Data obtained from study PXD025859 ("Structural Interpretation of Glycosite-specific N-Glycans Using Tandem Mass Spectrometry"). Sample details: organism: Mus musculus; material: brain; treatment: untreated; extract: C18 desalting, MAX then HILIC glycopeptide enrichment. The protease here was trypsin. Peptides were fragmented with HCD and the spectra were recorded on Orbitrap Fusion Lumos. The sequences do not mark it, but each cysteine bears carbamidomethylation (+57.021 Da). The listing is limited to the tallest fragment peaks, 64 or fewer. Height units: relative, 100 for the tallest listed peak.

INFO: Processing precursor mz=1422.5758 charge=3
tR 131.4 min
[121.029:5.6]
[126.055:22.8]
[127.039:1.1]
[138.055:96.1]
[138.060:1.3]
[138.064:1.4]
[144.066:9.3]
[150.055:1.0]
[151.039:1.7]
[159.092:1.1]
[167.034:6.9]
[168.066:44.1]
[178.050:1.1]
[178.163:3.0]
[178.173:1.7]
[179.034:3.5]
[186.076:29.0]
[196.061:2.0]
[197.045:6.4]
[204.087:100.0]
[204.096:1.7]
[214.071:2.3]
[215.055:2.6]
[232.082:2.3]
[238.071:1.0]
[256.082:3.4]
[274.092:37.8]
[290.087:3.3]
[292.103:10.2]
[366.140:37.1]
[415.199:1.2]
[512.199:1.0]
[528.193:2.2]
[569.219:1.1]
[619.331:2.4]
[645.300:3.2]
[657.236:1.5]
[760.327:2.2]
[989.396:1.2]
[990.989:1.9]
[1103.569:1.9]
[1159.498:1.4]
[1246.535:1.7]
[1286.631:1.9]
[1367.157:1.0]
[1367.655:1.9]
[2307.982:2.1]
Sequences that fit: no peptide assigned
Precursor neutral mass: 4264.706 Da